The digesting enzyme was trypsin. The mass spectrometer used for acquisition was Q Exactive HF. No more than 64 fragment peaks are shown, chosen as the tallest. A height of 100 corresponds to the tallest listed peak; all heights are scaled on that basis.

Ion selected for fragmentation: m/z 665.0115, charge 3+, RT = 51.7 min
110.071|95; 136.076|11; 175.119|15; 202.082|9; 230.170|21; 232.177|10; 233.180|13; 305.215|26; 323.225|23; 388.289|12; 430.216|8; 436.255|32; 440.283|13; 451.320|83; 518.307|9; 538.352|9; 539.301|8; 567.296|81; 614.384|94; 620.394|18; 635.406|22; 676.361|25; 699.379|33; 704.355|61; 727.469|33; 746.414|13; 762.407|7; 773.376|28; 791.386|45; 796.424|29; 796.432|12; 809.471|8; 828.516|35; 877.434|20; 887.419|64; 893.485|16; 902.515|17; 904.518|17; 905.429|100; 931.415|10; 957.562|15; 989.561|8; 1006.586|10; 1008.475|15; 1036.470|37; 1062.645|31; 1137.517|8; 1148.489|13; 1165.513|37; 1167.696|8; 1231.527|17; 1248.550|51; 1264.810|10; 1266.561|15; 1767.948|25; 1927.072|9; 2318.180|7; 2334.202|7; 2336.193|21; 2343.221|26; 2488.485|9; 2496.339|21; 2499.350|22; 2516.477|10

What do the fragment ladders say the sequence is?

With a charge of 3+, the precursor at m/z 665.0115 amounts to 1992.013 Da as a neutral molecule.

y ladder from the C-terminus, baseline water + proton = 19.018:
y1 451.320: +432.302 = K(+304.21)
y2 614.384: +163.064 = Y
y3 727.469: +113.085 = L/I
y4 828.516: +101.047 = T
y5 957.562: +129.046 = E
Remaining mass between the last y ion and MH+: 1035.46 = residues left unassigned

Reading from the N-terminal end, the b series starts at a proton (1.007):
b1 436.255: +435.248 = M with the terminal +304.21
b2 567.296: +131.041 = M
b3 704.355: +137.059 = H
b4 791.386: +87.031 = S
b5 905.429: +114.043 = N
b6 1036.470: +131.041 = M
b7 1165.513: +129.043 = E
b8 1266.561: +101.048 = T
Remaining mass between the last b ion and MH+ - H2O: 708.45 = residues left unassigned

Matched peptide: [+304.2071]-MMHSNMETLYK[+304.2071]. Calculated mass: 1992.013 Da. The mass differences alone cannot distinguish L from I.

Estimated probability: 0.99
Fragment assignments:
905.429 → b5
110.071 → imm H
614.384 → y2
451.320 → y1
567.296 → b2
887.419 → b5-H2O
704.355 → b3
1248.550 → b8-H2O
791.386 → b4
1165.513 → b7
1036.470 → b6
828.516 → y4
727.469 → y3
436.255 → b1
773.376 → b4-H2O
305.215 → cleaved tag
676.361 → a3
877.434 → a5
1266.561 → b8
957.562 → y5
1008.475 → a6
1148.489 → b7-NH3
136.076 → imm Y
202.082 → int(SN)
1137.517 → a7
539.301 → a2